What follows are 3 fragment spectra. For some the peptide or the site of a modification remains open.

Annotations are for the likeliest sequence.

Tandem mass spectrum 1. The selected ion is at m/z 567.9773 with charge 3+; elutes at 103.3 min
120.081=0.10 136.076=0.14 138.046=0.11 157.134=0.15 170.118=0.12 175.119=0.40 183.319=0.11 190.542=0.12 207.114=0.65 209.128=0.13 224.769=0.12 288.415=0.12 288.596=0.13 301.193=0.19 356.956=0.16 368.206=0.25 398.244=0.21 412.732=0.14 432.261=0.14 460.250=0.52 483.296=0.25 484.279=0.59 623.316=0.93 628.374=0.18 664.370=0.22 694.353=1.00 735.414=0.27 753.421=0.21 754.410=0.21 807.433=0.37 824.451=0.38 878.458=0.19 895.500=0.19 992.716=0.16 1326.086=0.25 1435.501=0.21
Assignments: y1 +R (175.12), y4 +GLD (460.25), y5 +Y (623.32), y6 +A (694.35), y7 +I (807.43), y8 +A (878.46), b4 (484.28), b7 +PTA (753.42), b8 +A (824.45), b9 +A (895.50), b6-H2O (664.37), b7-H2O (735.41), imm(Y) (136.08)
Putative peptide: IINE[Methyl]PTAAAIAYGLDR, 85%

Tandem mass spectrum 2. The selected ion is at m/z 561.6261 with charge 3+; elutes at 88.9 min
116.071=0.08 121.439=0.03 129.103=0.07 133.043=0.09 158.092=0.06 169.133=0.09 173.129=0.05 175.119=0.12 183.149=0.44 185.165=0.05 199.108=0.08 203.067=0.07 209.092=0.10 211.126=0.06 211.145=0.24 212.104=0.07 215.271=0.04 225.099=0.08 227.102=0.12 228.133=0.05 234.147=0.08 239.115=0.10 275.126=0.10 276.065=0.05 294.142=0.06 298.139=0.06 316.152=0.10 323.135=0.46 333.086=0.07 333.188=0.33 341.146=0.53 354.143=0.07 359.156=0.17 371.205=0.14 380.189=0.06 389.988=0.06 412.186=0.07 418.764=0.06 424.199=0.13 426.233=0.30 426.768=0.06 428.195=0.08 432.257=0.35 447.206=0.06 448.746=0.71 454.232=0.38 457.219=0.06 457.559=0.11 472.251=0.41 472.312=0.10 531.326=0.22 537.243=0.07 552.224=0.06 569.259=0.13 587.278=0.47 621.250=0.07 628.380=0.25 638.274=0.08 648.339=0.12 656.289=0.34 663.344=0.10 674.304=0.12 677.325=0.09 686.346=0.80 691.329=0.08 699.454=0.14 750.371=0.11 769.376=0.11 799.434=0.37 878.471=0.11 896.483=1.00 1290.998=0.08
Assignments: y2 +SK (234.15), y3 +H (371.21), y4 +T (472.25), y5^2 +D (294.14), y6 +V (686.35), y7 +L (799.43), y8 +P (896.48), y8^2 (448.75), b3 +E[Methyl]TN (359.16), b5 +LD (587.28), b6 +S (674.30), y1-H2O (129.10), y8-H2O (878.47), b2-H2O (227.10), b3-H2O (341.15), b4-H2O (454.23), b5-H2O (569.26), b6-H2O (656.29), b7-H2O (769.38), a1 (116.07), int(LP-CO) (183.15), int(DS) (203.07), int(LP) (211.15), int(HS) (225.10), int(NL) (228.13), int(TH) (239.12), int(LDS-H2O) (298.14), int(LDS) (316.15), int(DTH) (354.14), int(PLVDTH) (663.34)
Putative peptide: E[Methyl]TNLDSLPLVDTHSK, 90%

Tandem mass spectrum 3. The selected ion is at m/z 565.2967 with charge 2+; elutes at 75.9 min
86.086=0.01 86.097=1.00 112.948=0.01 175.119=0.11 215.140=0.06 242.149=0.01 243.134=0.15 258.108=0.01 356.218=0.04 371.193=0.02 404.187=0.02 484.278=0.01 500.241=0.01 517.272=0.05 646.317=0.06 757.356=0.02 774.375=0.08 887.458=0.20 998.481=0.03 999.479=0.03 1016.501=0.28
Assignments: no ion series assigned
Putative peptide: no confident match

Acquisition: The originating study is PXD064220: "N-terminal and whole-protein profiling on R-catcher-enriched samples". The biological material was derived from Homo sapiens. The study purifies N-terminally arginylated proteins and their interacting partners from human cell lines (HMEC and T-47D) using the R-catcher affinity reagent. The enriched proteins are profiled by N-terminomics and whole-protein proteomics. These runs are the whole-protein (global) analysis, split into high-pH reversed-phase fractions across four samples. R-catcher pull-down; lysis in guanidine with TCEP and chloroacetamide; tryptic digestion; high-pH RPLC fractionation concatenated to 12 fractions; nano-LC C18 50 cm, Q Exactive, data-dependent MS/MS. The digestion used trypsin. Fragmentation by HCD; spectra measured on Q Exactive.